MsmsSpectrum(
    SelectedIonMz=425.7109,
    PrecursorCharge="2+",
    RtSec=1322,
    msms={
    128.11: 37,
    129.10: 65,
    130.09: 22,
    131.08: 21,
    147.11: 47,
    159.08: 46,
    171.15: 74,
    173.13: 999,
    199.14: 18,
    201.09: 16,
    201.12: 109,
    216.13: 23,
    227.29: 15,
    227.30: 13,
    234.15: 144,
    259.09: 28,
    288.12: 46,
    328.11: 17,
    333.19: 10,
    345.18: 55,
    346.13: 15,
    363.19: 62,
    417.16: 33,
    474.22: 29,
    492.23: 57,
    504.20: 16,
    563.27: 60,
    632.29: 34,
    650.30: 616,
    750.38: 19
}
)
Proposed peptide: SISAEESK
Certainty: secure
Modified residues: none; Formula: C34H59N9O16; Precursor mass error: -0.9 ppm; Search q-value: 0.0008; Neutral mass: 849.407 Da; Order taken from the database: S1-I2
Ions assigned:
y1-H2O: 129.10
y1-NH3: 130.09
int. SA-CO: 131.08
y1: 147.11
int. SA: 159.08
a2: 173.13
int. AE: 201.09
b2: 201.12
y2-H2O: 216.13
y2: 234.15
int. EE: 259.09
int. SAE: 288.12
int. EES-H2O: 328.11
y3-H2O: 345.18
int. EES: 346.13
y3: 363.19
int. SAEE: 417.16
y4-H2O: 474.22
y4: 492.23
y5: 563.27
y6-H2O: 632.29
y6: 650.30

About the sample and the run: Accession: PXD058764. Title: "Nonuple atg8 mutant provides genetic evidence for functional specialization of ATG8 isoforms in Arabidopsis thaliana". The sample analysed here came from Arabidopsis thaliana. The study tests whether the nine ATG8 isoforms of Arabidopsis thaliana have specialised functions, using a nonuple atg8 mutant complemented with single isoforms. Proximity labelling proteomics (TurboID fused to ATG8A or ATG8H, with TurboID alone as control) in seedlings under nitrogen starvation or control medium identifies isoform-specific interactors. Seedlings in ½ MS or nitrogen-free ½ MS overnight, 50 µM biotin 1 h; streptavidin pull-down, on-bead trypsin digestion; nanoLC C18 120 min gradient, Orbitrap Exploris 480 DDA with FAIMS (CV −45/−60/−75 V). Sample details: strain: Col-0; material: seedlings, 7-day-old; extract: streptavidin pull-down of biotinylated proteins, on-bead trypsin digest. Proteins were proteolysed with trypsin. The measurements used Orbitrap Exploris 480 as the mass spectrometer and HCD for fragmentation.